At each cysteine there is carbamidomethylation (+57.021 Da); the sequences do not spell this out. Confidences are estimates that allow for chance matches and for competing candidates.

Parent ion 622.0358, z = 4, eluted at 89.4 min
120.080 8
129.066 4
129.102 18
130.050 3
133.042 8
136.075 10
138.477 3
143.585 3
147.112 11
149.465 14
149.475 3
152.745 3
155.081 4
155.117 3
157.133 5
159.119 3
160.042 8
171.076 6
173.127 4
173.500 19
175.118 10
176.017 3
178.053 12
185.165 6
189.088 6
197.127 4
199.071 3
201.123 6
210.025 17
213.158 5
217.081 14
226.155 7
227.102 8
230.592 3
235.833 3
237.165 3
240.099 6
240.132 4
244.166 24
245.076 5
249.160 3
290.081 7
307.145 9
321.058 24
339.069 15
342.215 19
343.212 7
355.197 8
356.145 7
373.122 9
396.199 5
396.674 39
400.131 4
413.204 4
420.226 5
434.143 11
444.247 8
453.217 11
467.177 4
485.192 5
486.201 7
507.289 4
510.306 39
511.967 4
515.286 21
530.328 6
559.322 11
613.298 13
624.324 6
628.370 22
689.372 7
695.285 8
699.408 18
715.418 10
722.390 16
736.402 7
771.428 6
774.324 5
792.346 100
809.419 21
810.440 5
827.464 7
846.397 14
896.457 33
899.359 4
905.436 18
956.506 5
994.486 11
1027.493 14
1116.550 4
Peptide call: KAAAPAPEEEMDECEQALAAEPK
P(correct): 99%
Chemical formula: C103H165N27O40S2; Monoisotopic mass: 2484.1149 Da; Intensity explained: 27%; Bond coverage: 13 of 22; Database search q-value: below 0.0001; Neutral mass: 2484.114 Da; Order not shown by the fragments: K1-A4, P5-A6, P7-E8, M11-E13, A20-E21
Ions assigned: 147.11 -> y(1); 244.17 -> y(2); 444.25 -> y(4); 515.29 -> y(5); 628.37 -> y(6); 699.41 -> y(7); 827.46 -> y(8); 956.51 -> y(9); 1116.55 -> y(10); 342.22 -> b(4); 510.31 -> b(6); 736.40 -> b(8); 994.49 -> b(10); 129.10 -> y(1)-H2O; 226.16 -> y(2)-H2O; 355.20 -> y(3)-H2O; 810.44 -> y(8)-NH3; 356.15 -> int. PEE; 485.19 -> int. PEEE; 133.04 -> imm C(cam)

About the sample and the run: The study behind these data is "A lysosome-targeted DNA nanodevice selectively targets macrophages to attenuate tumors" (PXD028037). The sample analysed here came from Mus musculus. Cleaved with trypsin. Note that the data were acquired on Orbitrap Fusion Lumos with HCD fragmentation.